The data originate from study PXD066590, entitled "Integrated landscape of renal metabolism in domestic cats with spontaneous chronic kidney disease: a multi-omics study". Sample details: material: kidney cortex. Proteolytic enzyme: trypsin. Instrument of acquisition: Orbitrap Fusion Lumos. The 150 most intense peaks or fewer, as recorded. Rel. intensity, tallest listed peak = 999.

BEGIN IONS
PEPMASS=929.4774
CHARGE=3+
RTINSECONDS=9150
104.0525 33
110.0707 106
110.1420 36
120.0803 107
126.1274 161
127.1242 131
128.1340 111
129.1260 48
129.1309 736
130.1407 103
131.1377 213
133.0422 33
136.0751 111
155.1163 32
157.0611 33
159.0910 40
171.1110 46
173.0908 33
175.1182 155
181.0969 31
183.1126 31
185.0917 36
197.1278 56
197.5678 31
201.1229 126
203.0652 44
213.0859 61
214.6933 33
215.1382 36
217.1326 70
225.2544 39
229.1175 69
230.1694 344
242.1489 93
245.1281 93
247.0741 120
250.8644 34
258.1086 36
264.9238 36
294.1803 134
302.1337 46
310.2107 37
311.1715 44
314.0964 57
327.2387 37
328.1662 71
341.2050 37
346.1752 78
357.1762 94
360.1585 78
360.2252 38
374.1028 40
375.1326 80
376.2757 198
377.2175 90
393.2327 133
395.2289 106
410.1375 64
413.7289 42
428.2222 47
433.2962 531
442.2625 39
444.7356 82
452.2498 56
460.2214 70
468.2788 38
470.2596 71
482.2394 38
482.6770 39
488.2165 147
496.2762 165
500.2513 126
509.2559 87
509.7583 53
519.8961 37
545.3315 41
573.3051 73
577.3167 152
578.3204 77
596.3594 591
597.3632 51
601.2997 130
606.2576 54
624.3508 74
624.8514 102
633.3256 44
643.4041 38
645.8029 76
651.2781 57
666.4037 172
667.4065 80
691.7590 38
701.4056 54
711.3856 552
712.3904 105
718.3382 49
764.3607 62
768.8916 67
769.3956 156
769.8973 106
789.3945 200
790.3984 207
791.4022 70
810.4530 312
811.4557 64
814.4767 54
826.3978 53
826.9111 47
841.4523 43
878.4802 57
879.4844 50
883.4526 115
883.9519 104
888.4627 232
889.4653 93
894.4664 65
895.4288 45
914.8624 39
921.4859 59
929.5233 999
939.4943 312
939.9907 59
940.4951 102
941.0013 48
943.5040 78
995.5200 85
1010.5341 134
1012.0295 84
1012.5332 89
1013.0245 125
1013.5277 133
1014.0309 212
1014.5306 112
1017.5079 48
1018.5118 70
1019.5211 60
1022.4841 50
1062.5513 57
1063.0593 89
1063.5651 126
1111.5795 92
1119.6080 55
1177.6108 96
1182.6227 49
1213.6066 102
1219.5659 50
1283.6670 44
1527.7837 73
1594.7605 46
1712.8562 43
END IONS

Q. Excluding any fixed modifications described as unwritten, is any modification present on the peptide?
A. Yes: a TMT 6/10/11-plex tag on K24.

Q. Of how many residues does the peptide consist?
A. Its length is 24 residues.

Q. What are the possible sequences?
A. MDIAGIYPPVTTPFTATAEVDYGK[TMT6plex]
Reliability: 0.99

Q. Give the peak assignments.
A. 104.0525: imm. M | 120.0803: imm. F | 126.1274: reporter ion | 127.1242: reporter ion | 128.1340: reporter ion | 129.1260: reporter ion | 129.1309: reporter ion | 130.1407: reporter ion | 131.1377: reporter ion | 136.0751: imm. Y | 230.1694: intact tag | 242.1489: int IAG | 247.0741: b2 | 294.1803: int PPV | 302.1337: int TAE | 328.1662: int TPF-H2O | 346.1752: int TPF | 357.1762: int DIAG | 360.1585: b3 | 376.2757: y1 | 395.2289: int PPVT | 433.2962: y2 | 460.2214: a5 | 488.2165: b5 | 496.2762: int PPVTT | 573.3051: a6 | 596.3594: y3 | 597.3632: y3 13C | 601.2997: b6 | 633.3256: y10-H2O^2 | 711.3856: y4 | 712.3904: y4 13C | 764.3607: b7 | 810.4530: y5 | 811.4557: y5 13C | 921.4859: y6-H2O | 939.4943: y6 | 940.4951: y6 13C | 1010.5341: y7 | 1012.0295: y17^2 | 1012.5332: y17^2 13C | 1111.5795: y8 | 1182.6227: y9 | 1283.6670: y10 | 1527.7837: y12 | 1712.8562: y14-NH3

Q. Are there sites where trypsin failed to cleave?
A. No.